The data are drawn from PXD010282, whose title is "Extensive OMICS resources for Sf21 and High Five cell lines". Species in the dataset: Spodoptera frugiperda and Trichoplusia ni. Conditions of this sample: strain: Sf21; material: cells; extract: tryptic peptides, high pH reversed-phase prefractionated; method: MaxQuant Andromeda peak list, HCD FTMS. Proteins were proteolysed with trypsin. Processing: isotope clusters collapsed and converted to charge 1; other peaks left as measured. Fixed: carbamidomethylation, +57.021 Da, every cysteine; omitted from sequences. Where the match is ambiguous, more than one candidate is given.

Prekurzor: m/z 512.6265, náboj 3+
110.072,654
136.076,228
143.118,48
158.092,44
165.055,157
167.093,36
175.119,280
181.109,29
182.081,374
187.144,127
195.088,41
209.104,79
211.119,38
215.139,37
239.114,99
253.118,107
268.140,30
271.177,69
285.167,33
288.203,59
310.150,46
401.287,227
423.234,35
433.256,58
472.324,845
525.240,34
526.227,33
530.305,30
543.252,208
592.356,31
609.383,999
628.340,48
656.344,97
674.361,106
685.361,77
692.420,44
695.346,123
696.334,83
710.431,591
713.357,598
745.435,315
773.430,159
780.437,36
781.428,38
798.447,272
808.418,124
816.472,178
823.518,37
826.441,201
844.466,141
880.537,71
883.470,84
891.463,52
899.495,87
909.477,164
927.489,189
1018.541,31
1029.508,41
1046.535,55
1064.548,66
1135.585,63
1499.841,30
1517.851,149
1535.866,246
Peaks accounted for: imm(H) 110.072; y_1-NH3 158.092; y_1 175.119; int(HA-CO) 181.109; int(IT-CO) 187.144; int(HA) 209.104; int(TH-CO) 211.119; int(IT) 215.139; int(TH) 239.114; b_2-NH3 268.140; y_2-NH3 271.177; b_2 285.167; y_2 288.203; int(THA) 310.150; y_3 401.287; int(ITHA) 423.234; y_4 472.324; b_4-H2O 525.240; b_4-NH3 526.227; b_4 543.252; y_5-NH3 592.356; y_5 609.383; a_6 685.361; y_6-H2O 692.420; b_6-H2O 695.346; b_6-NH3 696.334; y_6 710.431; b_6 713.357; a_7 798.447; y_7 823.518; b_7 826.441; y_8 880.537; a_8 899.495; b_8-H2O 909.477; b_8 927.489; b_9-H2O 1046.535; b_9 1064.548; b_10 1135.585; p 1535.866
Peptide matches: {"QREELGITHALIR": "secure, 99%"}
Modifications: none | Elemental formula: C66H114N22O20 | Calculated monoisotopic mass: 1534.8580 Da | Protein match: cystathionine gamma-lyase (LOC118272150, A0A2H1VG61) | Species: Spodoptera frugiperda | Measured neutral mass: 1534.858 Da